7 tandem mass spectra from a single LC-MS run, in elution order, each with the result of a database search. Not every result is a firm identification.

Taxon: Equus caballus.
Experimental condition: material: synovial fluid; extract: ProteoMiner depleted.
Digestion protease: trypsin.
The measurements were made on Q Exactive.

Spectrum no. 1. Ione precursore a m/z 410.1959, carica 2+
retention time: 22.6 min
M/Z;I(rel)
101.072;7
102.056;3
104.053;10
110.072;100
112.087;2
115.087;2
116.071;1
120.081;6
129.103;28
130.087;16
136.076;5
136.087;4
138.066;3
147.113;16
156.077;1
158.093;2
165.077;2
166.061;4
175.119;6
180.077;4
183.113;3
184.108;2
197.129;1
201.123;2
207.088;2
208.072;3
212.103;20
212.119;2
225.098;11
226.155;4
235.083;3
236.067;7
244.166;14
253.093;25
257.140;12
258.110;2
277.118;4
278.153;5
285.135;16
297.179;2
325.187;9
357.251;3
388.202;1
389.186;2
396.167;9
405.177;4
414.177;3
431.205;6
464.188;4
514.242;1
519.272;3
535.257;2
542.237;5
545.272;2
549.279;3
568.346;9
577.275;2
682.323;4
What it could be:
1. HFQ[Deamidated]AGMK, 0.98
Peak identities: 147.11 [y1], 278.15 [y2], 535.26 [y5], 682.32 [y6], 285.14 [b2], 414.18 [b3], 542.24 [b5], 129.10 [y1-H2O], 130.09 [y1-NH3], 388.20 [y4-H2O], 389.19 [y4-NH3], 396.17 [b3-H2O], 257.14 [a2], 514.24 [a5], 258.11 [internal-Q[Deamidated]AG], 277.12 [internal-FQ[Deamidated]], 405.18 [internal-FQ[Deamidated]AG], 104.05 [immonium M], 110.07 [immonium H], 120.08 [immonium F]

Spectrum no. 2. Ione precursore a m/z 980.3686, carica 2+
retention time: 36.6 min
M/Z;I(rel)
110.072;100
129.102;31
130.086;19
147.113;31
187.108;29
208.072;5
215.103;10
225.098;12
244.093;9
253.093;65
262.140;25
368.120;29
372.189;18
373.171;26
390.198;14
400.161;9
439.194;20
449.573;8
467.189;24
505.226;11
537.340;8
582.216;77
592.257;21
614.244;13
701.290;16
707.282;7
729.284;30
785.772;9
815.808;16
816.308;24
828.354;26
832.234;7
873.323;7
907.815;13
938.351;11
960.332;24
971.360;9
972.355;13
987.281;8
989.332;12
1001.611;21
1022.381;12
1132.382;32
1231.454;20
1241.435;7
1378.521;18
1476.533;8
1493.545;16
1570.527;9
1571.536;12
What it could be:
1. DVDHDFVGDAC[Carbamidomethyl]DSDQDK, carrying a sodium ion in place of a proton (+21.982 Da) at an undetermined site, 0.90
Peak identities: 147.11 [y1], 262.14 [y2], 390.20 [y3], 505.23 [y4], 592.26 [y5], 707.28 [y6], 938.35 [y8], 1132.38 [y10], 1231.45 [y11], 1378.52 [y12], 1493.55 [y13], 815.81 [y14++], 873.32 [y15++], 215.10 [b2], 467.19 [b4], 582.22 [b5], 729.28 [b6], 828.35 [b7], 1022.38 [b9], 1570.53 [b14], 785.77 [b14++], 129.10 [y1-H2O], 130.09 [y1-NH3], 372.19 [y3-H2O], 373.17 [y3-NH3], 1476.53 [y13-NH3], 187.11 [a2], 439.19 [a4], 701.29 [a6], 971.36 [p-H2O++], 225.10 [internal-DH-CO], 244.09 [internal-DQ], 253.09 [internal-DH], 368.12 [internal-DHD], 400.16 [internal-HDF], 110.07 [immonium H], 816.31 [y14++ 13C], 1571.54 [b14 13C]

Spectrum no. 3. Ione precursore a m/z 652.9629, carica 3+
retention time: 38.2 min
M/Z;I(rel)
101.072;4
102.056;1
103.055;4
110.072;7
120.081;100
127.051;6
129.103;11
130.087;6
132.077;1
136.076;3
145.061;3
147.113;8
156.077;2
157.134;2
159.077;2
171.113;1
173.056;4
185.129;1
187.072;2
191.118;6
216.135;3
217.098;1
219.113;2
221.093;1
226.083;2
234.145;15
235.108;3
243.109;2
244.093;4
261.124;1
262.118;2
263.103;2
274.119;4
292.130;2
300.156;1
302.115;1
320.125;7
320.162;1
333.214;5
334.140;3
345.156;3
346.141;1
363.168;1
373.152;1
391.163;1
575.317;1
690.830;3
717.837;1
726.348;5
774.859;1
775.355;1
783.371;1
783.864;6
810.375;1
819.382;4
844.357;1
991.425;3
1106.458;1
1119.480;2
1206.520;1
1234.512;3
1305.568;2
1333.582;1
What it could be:
1. GDFADAGN[Deamidated]RDNTFNQVSK, 0.40
2. GDFADAGNRDN[Deamidated]TFNQVSK, 0.35
3. GDFADAGNRDNTFN[Deamidated]QVSK, 0.10
4. GDFADAGNRDNTFNQ[Deamidated]VSK, 0.10
The peaks do not settle the modification site.
Peak identities, assuming the first: 147.11 [y1], 234.15 [y2], 333.21 [y3], 575.32 [y5], 690.83 [y12++], 726.35 [y13++], 783.86 [y14++], 819.38 [y15++], 173.06 [b2], 320.13 [b3], 391.16 [b4], 129.10 [y1-H2O], 130.09 [y1-NH3], 216.14 [y2-H2O], 717.84 [y13-NH3++], 774.86 [y14-H2O++], 775.36 [y14-NH3++], 810.38 [y15-H2O++], 302.12 [b3-H2O], 373.15 [b4-H2O], 145.06 [a2], 292.13 [a3], 363.17 [a4], 159.08 [internal-AD-CO], 187.07 [internal-AD], 191.12 [internal-FA-CO], 219.11 [internal-FA], 235.11 [internal-DF-CO], 243.11 [internal-NQ], 244.09 [internal-DAG], 262.12 [internal-FN], 263.10 [internal-DF], 334.14 [internal-DFA], 101.07 [immonium Q], 120.08 [immonium F]

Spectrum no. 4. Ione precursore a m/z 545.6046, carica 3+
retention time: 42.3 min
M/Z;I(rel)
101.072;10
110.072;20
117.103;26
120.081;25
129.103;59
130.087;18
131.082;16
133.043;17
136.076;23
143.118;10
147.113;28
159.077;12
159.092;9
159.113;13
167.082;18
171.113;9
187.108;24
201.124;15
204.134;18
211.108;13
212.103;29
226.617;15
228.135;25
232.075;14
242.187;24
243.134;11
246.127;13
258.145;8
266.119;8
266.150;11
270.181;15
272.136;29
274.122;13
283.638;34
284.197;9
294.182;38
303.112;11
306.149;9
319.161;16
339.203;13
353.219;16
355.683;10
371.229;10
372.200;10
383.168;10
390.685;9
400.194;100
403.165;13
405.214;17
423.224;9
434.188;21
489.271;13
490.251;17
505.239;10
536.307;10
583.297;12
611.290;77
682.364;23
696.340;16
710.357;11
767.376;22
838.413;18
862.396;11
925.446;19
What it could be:
1. RDQPNVSAAC[Carbamidomethyl]LEFK, 0.99
Peak identities: 147.11 [y1], 294.18 [y2], 423.22 [y3], 536.31 [y4], 696.34 [y5], 767.38 [y6], 838.41 [y7], 925.45 [y8], 272.14 [b2], 400.19 [b3], 611.29 [b5], 306.15 [b5++], 710.36 [b6], 355.68 [b6++], 129.10 [y1-H2O], 130.09 [y1-NH3], 405.21 [y3-H2O], 383.17 [b3-NH3], 390.69 [b7-NH3++], 372.20 [a3], 583.30 [a5], 682.36 [a6], 258.15 [internal-VSA], 303.11 [internal-AAC[Carbamidomethyl]], 403.17 [internal-C[Carbamidomethyl]LE], 101.07 [immonium Q], 120.08 [immonium F], 133.04 [immonium C(cam)]

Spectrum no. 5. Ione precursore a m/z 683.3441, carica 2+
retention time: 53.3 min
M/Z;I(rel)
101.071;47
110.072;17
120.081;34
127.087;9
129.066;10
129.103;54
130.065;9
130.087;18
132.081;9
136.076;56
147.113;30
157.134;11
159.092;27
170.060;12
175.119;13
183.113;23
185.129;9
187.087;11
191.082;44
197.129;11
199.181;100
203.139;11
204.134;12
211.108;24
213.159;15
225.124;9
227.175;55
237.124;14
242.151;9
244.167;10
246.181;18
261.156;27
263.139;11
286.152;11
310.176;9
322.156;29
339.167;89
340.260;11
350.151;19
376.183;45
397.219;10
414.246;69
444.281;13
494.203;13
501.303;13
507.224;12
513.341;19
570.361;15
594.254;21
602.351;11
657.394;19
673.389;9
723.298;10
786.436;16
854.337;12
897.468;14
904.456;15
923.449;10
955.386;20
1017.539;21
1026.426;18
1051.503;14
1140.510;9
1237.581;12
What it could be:
1. LILATMESMN[Deamidated]GGK, 0.99
Peak identities: 147.11 [y1], 204.13 [y2], 261.16 [y3], 376.18 [y4], 507.22 [y5], 594.25 [y6], 723.30 [y7], 854.34 [y8], 955.39 [y9], 1026.43 [y10], 227.18 [b2], 340.26 [b3], 129.10 [y1-H2O], 130.09 [y1-NH3], 199.18 [a2]

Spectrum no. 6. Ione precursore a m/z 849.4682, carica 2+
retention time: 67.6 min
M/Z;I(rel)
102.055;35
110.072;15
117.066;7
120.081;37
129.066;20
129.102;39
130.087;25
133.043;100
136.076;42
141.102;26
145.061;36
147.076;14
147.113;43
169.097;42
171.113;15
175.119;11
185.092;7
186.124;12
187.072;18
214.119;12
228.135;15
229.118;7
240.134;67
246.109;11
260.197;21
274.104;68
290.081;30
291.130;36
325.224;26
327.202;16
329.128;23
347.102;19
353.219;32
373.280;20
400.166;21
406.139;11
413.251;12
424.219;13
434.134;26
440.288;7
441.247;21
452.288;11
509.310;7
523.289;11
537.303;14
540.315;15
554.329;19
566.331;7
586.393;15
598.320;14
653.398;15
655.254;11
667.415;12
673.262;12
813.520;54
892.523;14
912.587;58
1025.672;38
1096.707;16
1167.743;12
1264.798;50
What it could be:
1. SGEC[Carbamidomethyl]PAAIVGGINVLLK, 0.99
Peak identities: 147.11 [y1], 260.20 [y2], 373.28 [y3], 586.39 [y5], 813.52 [y8], 912.59 [y9], 1025.67 [y10], 1096.71 [y11], 1167.74 [y12], 1264.80 [y13], 145.06 [b2], 274.10 [b3], 434.13 [b4], 673.26 [b7], 129.10 [y1-H2O], 130.09 [y1-NH3], 655.25 [b7-H2O], 117.07 [a2], 246.11 [a3], 406.14 [a4], 214.12 [internal-VGG], 228.14 [internal-GGI], 240.13 [internal-PAA], 327.20 [internal-INV], 329.13 [internal-C[Carbamidomethyl]PA], 347.10 [internal-GEC[Carbamidomethyl]], 353.22 [internal-PAAI], 400.17 [internal-C[Carbamidomethyl]PAA], 440.29 [internal-INVL], 452.29 [internal-PAAIV], 509.31 [internal-PAAIVG], 102.06 [immonium E], 133.04 [immonium C(cam)]

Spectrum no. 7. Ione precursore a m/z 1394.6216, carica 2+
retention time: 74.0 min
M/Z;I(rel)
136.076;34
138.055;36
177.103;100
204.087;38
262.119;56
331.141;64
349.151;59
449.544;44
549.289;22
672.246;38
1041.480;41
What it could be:
1. [Carbamidomethyl]-FGSYC[Carbamidomethyl]PTTC[Carbamidomethyl]GIADFLSNYQTSVDK, 0.40
Peak identities: 549.29 [y5], 1041.48 [y9], 262.12 [b2], 349.15 [b3], 672.25 [b5], 331.14 [b3-H2O], 177.10 [a1], 136.08 [immonium Y]